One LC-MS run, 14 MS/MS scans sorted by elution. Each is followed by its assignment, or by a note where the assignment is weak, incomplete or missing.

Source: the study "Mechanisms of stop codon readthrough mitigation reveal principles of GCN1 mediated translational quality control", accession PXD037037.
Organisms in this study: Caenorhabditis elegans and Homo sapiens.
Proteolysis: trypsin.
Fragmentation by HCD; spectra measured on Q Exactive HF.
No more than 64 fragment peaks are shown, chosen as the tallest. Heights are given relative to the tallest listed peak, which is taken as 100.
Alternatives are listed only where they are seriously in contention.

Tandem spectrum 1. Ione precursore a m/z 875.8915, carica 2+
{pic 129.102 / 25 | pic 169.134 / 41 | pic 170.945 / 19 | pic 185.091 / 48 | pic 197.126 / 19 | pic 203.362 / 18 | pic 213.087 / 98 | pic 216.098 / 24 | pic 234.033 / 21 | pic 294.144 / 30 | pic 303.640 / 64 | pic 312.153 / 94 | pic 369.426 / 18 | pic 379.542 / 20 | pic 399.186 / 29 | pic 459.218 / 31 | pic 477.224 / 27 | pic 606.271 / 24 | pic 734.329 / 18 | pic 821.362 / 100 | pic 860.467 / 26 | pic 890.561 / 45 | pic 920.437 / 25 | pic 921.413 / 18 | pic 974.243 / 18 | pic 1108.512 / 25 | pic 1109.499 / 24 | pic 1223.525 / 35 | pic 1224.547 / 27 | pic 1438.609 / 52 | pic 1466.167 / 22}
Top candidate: DPVSQDSTVSQEENSK picked at isotope +1 (99%)
Peaks accounted for: {"129.10": "y1-18", "169.13": "internal PV-28", "185.09": "a2", "197.13": "internal PV", "213.09": "b2", "216.10": "internal SQ", "294.14": "b3-18", "312.15": "b3", "399.19": "b4", "459.22": "y4-18", "477.22": "y4", "606.27": "y5", "734.33": "y6", "821.36": "y7", "920.44": "y8", "1108.51": "y10", "1223.53": "y11", "1438.61": "y13"}

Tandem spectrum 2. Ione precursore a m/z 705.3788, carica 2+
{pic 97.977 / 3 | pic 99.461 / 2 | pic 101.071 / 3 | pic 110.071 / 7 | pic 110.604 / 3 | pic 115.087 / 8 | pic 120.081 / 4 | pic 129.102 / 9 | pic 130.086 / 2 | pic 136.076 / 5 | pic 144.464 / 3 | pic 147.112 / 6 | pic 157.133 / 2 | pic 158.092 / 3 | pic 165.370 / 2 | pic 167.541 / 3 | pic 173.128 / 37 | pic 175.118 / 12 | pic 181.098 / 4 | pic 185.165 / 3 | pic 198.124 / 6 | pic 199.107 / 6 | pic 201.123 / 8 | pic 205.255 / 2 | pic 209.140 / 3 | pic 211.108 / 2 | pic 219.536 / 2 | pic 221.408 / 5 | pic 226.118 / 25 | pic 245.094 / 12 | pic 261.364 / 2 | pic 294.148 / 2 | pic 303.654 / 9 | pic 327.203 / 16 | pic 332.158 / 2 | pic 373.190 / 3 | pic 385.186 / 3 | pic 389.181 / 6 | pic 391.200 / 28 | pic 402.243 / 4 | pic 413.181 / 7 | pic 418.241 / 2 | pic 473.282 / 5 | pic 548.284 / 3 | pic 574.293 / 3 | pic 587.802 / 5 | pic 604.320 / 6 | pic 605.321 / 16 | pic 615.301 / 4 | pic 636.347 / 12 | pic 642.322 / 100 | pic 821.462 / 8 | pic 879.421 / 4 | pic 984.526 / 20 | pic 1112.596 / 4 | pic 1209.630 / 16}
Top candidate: TVPQYK[Carbamidomethyl]YAAGVR (90%)
Peaks accounted for: {"101.07": "immonium Q", "136.08": "immonium Y", "158.09": "y1-17", "173.13": "a2", "175.12": "y1", "201.12": "b2", "389.18": "internal PQY", "402.24": "y4", "473.28": "y5", "548.28": "y9-17(2+)", "574.29": "internal PQYK[Carbamidomethyl]", "605.32": "y10(2+)", "636.35": "y6", "821.46": "y7", "984.53": "y8", "1112.60": "y9", "1209.63": "y10"}

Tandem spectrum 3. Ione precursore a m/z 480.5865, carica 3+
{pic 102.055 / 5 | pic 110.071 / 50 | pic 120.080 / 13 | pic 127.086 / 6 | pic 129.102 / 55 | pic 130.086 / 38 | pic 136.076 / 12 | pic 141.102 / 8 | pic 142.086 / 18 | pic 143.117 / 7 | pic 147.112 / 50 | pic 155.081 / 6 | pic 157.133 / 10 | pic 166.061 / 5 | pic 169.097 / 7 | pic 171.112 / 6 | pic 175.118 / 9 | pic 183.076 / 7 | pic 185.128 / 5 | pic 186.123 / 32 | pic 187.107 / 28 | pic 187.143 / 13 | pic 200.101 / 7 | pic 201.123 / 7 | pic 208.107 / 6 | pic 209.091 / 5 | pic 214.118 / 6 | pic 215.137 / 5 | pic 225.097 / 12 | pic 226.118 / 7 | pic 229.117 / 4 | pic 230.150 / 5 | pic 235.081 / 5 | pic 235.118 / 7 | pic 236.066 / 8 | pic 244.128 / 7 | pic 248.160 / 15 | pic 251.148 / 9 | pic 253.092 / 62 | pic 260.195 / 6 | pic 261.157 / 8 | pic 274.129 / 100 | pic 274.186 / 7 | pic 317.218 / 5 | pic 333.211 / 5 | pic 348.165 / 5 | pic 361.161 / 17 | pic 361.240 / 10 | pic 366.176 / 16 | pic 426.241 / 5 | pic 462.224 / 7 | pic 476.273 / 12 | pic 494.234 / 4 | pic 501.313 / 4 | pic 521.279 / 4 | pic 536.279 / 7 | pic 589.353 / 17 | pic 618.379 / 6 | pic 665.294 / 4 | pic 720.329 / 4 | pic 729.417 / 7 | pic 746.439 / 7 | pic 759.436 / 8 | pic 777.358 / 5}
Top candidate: DHIQNGK[Carboxymethyl]LDLTK (75%); alternatively none of these (25%)
Peaks accounted for: {"110.07": "immonium H", "129.10": "y1-18", "130.09": "y1-17", "147.11": "y1", "225.10": "a2", "230.15": "y2-18", "235.08": "b2-18", "248.16": "y2", "253.09": "b2", "348.17": "b3-18", "361.24": "y3", "366.18": "b3", "476.27": "y4", "494.23": "b4", "589.35": "y5", "665.29": "b6"}

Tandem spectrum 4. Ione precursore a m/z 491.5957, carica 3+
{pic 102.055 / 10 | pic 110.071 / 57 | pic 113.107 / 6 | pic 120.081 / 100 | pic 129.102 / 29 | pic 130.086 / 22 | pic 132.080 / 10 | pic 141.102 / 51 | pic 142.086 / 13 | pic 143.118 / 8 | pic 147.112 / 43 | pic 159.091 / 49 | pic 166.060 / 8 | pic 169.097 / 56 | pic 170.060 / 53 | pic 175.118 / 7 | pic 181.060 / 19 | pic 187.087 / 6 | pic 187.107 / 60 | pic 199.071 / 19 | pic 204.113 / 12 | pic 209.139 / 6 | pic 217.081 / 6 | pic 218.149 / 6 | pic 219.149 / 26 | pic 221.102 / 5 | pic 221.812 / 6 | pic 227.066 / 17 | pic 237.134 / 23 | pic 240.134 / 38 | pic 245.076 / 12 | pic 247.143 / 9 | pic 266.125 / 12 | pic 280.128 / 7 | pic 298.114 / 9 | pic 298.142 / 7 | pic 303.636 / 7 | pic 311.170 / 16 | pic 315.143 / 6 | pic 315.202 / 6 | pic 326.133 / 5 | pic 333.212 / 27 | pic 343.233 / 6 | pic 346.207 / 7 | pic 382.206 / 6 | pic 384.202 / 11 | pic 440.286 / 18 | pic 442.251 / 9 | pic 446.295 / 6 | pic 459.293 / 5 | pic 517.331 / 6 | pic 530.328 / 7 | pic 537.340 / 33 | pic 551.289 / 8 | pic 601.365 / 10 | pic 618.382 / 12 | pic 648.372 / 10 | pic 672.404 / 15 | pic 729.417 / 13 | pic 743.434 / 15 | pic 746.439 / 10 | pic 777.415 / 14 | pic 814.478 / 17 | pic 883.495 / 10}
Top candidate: EDVFVHQTAIK[Carboxymethyl]K (75%); alternatively none of these (25%)
Peaks accounted for: {"102.06": "a1", "110.07": "immonium H", "120.08": "immonium F", "129.10": "y1-18", "130.09": "y1-17", "147.11": "y1", "217.08": "a2", "227.07": "b2-18", "245.08": "b2", "315.20": "y2-18", "326.13": "b3-18", "333.21": "y2", "384.20": "internal FVH", "442.25": "y7(2+)", "446.30": "y3", "517.33": "y4", "618.38": "y5", "729.42": "y6-17", "746.44": "y6", "883.50": "y7"}

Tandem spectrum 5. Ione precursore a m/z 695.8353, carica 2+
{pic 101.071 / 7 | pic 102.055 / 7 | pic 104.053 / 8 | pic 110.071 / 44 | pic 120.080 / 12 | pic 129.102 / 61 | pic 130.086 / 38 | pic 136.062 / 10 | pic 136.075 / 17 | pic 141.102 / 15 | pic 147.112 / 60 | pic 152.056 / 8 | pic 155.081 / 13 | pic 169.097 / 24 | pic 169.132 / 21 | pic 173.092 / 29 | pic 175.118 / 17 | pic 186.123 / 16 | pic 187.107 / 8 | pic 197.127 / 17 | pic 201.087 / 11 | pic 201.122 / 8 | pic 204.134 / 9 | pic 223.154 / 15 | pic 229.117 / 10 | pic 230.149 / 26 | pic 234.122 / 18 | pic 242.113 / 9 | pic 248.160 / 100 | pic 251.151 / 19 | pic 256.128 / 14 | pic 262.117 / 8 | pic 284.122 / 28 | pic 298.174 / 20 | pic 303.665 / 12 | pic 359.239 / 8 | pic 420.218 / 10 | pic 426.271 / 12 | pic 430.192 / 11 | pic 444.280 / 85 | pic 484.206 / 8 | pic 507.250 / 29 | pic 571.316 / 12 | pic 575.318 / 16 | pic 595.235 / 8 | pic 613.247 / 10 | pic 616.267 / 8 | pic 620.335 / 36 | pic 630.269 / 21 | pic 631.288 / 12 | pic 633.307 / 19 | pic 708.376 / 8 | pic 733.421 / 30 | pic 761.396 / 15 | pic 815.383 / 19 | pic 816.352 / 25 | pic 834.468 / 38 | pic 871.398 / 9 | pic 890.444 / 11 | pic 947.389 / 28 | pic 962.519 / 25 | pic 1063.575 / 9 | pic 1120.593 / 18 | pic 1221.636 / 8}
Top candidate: AEDK[Carbamidomethyl]EWMPVTK (70%); alternatively none of these (30%)
Peaks accounted for: {"102.06": "immonium E", "104.05": "immonium M", "129.10": "y1-18", "130.09": "y1-17", "147.11": "y1", "173.09": "a2", "201.09": "b2", "230.15": "y2-18", "248.16": "y2", "298.17": "internal PVT", "426.27": "y4-18", "430.19": "internal EDK[Carbamidomethyl]", "444.28": "y4", "484.21": "b4-17", "575.32": "y5", "613.25": "b5-17", "616.27": "internal DK[Carbamidomethyl]EW", "630.27": "b5", "761.40": "y6", "816.35": "b6", "890.44": "y7", "947.39": "b7"}

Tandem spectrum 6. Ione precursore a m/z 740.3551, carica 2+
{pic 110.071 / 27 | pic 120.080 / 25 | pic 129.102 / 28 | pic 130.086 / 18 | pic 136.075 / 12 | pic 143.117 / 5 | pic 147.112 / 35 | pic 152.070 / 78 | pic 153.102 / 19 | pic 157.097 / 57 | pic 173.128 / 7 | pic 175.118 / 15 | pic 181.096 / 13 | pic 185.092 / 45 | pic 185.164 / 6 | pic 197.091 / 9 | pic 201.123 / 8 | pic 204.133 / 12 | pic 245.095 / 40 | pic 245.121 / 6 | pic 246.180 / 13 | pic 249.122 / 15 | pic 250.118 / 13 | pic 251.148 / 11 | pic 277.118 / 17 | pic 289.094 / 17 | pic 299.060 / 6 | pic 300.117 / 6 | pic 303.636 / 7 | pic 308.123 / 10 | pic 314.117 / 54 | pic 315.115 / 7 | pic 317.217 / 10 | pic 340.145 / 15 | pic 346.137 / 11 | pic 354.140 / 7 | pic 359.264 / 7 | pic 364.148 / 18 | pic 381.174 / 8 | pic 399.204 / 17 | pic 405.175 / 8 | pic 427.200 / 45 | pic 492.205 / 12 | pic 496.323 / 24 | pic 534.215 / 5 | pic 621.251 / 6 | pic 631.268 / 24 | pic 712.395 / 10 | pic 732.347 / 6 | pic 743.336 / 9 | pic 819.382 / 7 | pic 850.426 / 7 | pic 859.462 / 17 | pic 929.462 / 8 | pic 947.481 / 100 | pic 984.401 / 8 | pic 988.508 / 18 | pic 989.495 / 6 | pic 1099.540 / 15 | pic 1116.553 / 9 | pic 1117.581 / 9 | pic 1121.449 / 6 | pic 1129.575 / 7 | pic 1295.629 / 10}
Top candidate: none found

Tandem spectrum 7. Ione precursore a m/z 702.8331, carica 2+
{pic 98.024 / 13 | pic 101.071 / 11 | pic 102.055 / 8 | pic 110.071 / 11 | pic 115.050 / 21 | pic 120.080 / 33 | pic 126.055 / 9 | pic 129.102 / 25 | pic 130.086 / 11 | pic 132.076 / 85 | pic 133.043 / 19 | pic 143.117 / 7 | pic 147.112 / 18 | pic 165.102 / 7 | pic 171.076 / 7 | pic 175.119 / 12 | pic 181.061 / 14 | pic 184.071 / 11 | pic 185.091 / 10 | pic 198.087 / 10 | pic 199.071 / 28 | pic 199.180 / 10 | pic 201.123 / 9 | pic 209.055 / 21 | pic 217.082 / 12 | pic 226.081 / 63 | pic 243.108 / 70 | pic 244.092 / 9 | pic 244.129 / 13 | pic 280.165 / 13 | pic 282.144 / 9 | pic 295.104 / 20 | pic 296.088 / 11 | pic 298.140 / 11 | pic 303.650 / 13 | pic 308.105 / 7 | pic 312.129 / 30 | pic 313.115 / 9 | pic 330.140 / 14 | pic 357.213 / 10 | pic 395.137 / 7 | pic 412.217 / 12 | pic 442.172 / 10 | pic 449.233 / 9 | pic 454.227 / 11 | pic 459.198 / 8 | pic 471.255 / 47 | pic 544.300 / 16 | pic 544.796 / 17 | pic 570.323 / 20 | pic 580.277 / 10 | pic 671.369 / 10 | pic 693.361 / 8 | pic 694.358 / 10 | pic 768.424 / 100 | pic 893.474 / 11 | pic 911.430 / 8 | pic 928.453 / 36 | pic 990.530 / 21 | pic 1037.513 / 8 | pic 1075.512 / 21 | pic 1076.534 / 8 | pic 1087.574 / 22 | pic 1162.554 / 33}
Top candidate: NQSFC[Carbamidomethyl]PTVNLD[Dehydrated]K (90%)
Peaks accounted for: {"101.07": "immonium Q", "120.08": "immonium F", "129.10": "y1-18", "130.09": "y1-17", "133.04": "immonium C(cam)", "147.11": "y1", "201.12": "internal TV", "226.08": "b2-17", "243.11": "b2", "244.13": "y2", "308.11": "internal FC[Carbamidomethyl]", "312.13": "b3-18", "313.12": "b3-17", "330.14": "b3", "357.21": "y3", "395.14": "internal SFC[Carbamidomethyl]", "412.22": "internal PTVN", "454.23": "y4-17", "459.20": "b4-18", "471.26": "y4", "570.32": "y5", "671.37": "y6", "768.42": "y7", "911.43": "y8-17", "928.45": "y8", "1075.51": "y9", "1162.55": "y10"}

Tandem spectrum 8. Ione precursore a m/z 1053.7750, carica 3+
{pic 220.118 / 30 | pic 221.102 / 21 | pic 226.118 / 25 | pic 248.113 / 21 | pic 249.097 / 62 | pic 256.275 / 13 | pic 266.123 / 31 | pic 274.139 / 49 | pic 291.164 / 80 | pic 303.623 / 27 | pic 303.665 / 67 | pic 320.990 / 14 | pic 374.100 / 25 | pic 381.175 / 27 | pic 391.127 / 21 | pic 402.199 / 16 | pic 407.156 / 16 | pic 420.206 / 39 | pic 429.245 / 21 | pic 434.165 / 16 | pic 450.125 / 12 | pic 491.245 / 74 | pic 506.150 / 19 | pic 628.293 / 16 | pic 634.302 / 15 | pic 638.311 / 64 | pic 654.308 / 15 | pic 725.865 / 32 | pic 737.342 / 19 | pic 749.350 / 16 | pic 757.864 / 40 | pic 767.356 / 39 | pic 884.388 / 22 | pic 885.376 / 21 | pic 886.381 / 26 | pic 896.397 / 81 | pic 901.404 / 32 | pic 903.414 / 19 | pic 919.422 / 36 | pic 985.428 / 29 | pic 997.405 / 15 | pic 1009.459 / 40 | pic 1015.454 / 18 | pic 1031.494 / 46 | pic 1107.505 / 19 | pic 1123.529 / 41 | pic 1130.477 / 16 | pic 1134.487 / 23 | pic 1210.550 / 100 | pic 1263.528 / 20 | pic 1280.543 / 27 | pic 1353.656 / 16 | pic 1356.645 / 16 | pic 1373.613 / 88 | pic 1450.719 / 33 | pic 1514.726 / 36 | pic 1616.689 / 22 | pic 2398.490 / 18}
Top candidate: QHPPADSSVTMEDM[Oxidation]NEYSNIEEFAEGSK picked at isotope +1 (85%); alternatively none of these (15%)
Peaks accounted for: {"248.11": "b2-18", "249.10": "b2-17", "266.12": "b2", "274.14": "y3-17", "291.16": "y3", "381.18": "internal PPAD", "391.13": "internal M[Oxidation]NE", "402.20": "y4-18", "407.16": "internal NEY", "420.21": "y4", "491.25": "y5", "506.15": "internal EDM[Oxidation]N", "638.31": "y6", "749.35": "y7-18", "767.36": "y7", "896.40": "y8", "901.40": "b9-18", "919.42": "b9", "1123.53": "y10", "1134.49": "b11-17", "1210.55": "y11", "1263.53": "b12-17", "1280.54": "b12", "1373.61": "y12", "1616.69": "y14"}

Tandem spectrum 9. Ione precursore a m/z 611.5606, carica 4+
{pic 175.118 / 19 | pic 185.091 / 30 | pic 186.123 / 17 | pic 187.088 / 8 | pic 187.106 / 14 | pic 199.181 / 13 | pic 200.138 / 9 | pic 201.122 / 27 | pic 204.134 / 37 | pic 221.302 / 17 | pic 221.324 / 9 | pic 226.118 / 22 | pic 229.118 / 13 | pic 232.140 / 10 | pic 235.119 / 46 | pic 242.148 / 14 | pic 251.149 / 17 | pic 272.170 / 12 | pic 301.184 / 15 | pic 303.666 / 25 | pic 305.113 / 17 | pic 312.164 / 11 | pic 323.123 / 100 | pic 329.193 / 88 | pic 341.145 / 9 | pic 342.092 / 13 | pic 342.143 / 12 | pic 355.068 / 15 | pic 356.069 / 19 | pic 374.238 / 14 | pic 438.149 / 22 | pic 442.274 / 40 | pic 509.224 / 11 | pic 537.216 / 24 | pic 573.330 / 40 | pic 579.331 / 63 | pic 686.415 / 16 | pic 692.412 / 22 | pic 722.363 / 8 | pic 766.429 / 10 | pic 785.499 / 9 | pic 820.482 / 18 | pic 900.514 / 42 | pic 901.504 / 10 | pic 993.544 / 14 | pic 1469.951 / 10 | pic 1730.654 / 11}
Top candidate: SPQDDASSPHLQVM[Oxidation]LQIHLPGR picked at isotope +1 (90%)
Peaks accounted for: {"175.12": "y1", "185.09": "b2", "232.14": "y2", "312.16": "y3-17", "329.19": "y3", "341.15": "internal PQD", "442.27": "y4", "579.33": "y5", "692.41": "y6", "722.36": "internal PHLQVM[Oxidation]", "820.48": "y7"}

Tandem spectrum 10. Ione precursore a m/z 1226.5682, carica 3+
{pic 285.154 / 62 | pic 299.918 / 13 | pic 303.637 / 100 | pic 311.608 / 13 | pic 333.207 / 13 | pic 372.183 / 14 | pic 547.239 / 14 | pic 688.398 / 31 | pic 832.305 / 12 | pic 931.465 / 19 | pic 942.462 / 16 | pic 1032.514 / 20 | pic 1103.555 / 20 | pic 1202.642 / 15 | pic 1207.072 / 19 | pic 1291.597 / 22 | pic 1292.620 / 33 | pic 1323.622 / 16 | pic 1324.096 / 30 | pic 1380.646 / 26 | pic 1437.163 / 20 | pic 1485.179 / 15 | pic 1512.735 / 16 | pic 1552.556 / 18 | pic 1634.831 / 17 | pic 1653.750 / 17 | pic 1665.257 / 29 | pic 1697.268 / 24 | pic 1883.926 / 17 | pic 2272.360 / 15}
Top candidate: NAVSGSEC[Carbamidomethyl]LLSM[Oxidation]VEEGN[Deamidated]PHHYFVATQDQNLSVK (80%); alternatively none of these (20%)
Peaks accounted for: {"285.15": "b3", "333.21": "y3", "372.18": "b4", "688.40": "y6", "931.47": "y8", "942.46": "y16(2+)", "1032.51": "y9", "1103.56": "y10", "1202.64": "y11", "1207.07": "y21(2+)", "1324.10": "y23(2+)", "1380.65": "y24(2+)", "1437.16": "y25(2+)", "1512.74": "y13", "1653.75": "y29(2+)", "1665.26": "y30-64(2+)", "1697.27": "y30(2+)", "1883.93": "y16"}

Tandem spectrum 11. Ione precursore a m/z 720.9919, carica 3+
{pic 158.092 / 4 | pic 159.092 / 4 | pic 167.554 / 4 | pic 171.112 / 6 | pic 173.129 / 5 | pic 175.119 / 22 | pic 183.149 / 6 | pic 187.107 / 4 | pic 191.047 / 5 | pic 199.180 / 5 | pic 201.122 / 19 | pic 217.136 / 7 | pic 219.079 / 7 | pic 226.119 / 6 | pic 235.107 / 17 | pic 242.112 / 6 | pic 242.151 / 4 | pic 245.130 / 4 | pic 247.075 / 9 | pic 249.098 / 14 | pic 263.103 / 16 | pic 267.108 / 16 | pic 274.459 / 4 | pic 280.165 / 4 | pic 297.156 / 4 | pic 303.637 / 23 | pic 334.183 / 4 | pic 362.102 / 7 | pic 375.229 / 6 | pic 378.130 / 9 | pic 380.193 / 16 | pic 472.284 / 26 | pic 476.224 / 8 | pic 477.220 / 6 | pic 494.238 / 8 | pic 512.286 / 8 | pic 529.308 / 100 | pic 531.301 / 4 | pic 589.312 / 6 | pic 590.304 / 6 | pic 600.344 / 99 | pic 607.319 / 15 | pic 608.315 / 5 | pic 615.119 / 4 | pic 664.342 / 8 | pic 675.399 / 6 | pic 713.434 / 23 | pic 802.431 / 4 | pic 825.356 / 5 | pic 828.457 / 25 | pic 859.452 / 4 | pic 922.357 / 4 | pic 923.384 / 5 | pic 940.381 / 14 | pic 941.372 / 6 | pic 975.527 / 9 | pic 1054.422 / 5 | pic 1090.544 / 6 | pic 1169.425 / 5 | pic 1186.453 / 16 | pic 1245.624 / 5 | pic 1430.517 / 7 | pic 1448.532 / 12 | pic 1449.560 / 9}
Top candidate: unidentified

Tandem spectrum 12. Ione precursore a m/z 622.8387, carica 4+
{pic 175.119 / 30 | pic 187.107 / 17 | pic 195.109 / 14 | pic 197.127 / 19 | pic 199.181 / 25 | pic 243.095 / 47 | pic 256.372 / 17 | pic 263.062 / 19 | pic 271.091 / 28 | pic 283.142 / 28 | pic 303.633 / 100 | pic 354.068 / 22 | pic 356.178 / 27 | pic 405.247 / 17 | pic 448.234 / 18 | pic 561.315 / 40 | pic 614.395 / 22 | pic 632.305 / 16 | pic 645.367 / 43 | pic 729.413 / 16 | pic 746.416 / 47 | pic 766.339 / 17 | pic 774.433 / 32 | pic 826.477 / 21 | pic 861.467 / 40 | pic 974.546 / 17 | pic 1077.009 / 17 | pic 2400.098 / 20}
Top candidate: VPPPPETPM[Oxidation]PPPLPPTPDQVIVR picked at isotope +1 (80%); alternatively none of these (20%)
Peaks accounted for: {"175.12": "y1", "197.13": "b2", "561.32": "y10(2+)", "614.40": "y5", "729.41": "y6", "826.48": "y7"}

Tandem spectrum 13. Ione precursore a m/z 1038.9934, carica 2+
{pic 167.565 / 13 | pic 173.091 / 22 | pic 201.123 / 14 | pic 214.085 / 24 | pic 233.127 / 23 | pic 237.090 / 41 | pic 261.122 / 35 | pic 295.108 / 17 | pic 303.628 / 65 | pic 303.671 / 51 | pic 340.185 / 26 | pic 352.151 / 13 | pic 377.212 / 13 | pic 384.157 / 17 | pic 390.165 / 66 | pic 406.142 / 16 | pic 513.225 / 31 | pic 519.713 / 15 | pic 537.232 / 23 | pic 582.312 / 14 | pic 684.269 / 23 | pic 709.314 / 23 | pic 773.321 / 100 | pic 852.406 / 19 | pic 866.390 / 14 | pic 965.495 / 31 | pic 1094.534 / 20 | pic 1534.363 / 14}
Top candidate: TN[Ammonia-loss]GKEPELLEPIPYEFM[Oxidation]A (35%); alternatively none of these (65%)
Peaks accounted for: {"173.09": "y2-64", "237.09": "y2", "340.19": "internal PEL", "384.16": "y3", "390.17": "internal PYE", "513.23": "b5", "537.23": "internal PYEF", "582.31": "internal PELLE", "684.27": "internal PYEFM[Oxidation]", "709.31": "y6-64", "773.32": "y6", "852.41": "b8", "965.50": "b9", "1094.53": "b10"}

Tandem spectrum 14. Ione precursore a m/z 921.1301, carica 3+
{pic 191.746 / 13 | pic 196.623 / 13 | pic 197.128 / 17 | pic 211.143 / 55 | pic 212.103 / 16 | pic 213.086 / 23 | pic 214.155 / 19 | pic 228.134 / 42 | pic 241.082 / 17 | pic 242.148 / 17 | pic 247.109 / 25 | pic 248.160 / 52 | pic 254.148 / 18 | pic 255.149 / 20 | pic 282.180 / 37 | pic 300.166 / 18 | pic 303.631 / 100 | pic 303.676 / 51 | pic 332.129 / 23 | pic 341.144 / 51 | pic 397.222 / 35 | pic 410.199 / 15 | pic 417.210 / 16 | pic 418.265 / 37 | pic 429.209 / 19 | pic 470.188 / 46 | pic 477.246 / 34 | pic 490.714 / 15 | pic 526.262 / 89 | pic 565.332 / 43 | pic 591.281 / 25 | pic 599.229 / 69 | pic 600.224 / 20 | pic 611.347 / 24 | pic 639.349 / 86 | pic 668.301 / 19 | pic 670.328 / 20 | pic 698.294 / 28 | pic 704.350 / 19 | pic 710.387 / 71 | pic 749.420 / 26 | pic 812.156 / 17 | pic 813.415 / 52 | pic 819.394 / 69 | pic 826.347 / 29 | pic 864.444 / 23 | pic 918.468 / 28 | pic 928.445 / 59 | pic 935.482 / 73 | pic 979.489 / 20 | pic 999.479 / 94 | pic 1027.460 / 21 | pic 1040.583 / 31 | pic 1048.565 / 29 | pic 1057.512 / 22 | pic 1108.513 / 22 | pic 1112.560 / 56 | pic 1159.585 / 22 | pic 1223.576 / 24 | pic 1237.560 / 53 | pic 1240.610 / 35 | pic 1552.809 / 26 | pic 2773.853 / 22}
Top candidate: AIPLWELPDQEEVQLADTM[Oxidation]FGLTK picked at isotope +1 (90%)
Peaks accounted for: {"248.16": "y2", "282.18": "b3", "341.14": "internal PDQ", "397.22": "internal PLW", "418.27": "y4", "429.21": "internal LWE", "470.19": "internal PDQE", "526.26": "internal PLWE", "565.33": "y5", "599.23": "internal PDQEE", "639.35": "internal PLWEL", "698.29": "internal PDQEEV", "710.39": "b6", "749.42": "y7-64", "813.42": "y7", "864.44": "y8-64", "928.45": "y8", "935.48": "y9-64", "999.48": "y9", "1048.57": "y10-64", "1112.56": "y10", "1240.61": "y11"}